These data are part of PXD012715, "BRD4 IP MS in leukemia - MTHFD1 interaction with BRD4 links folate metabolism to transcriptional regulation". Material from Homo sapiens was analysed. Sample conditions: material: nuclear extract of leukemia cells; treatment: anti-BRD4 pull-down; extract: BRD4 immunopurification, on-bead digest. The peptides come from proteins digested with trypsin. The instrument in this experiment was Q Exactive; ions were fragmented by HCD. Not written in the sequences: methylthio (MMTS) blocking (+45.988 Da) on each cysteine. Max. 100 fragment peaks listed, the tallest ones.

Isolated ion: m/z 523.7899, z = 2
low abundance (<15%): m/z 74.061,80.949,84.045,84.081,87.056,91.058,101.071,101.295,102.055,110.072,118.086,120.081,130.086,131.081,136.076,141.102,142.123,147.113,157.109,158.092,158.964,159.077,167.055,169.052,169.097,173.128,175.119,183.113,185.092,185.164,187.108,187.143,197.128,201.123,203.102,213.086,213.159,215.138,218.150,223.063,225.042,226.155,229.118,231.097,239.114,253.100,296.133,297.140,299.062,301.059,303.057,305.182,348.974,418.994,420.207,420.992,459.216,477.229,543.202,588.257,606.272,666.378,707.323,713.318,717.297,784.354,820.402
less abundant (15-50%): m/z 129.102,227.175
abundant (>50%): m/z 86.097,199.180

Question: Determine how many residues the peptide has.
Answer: It has 10 residues.

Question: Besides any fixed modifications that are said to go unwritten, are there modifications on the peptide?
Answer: No.

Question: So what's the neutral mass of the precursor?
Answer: The neutral mass is 1045.565 Da, from (m/z − 1.00728) × 2.

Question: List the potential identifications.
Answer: LILTEGDSAK (prob. 0.99)

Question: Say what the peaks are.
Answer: {"imm T": 74.061, "imm E-H2O": 84.045, "imm K-NH3": 84.081, "imm L/I": 86.097, "imm E": 102.055, "y1-H2O": 129.102, "y1-NH3": 130.086, "int. SA-CO": 131.081, "y1": 147.113, "int. SA": 159.077, "int. LT-CO": 187.143, "int. LT-H2O": 197.128, "a2": 199.180, "y2-NH3": 201.123, "int. TE-CO": 203.102, "int. TE-H2O": 213.086, "int. LT": 215.138, "y2": 218.150, "b2": 227.175, "int. TE": 231.097, "y3": 305.182, "y4": 420.207, "y5-H2O": 459.216, "y5": 477.229, "y6-H2O": 588.257, "y6": 606.272, "y7": 707.323, "y8": 820.402}

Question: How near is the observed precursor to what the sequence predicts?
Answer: -0.3 ppm, based on a calculated m/z of 523.7900.

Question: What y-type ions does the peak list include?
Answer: y1, y2, y3, y4, y5, y6, y7 and y8.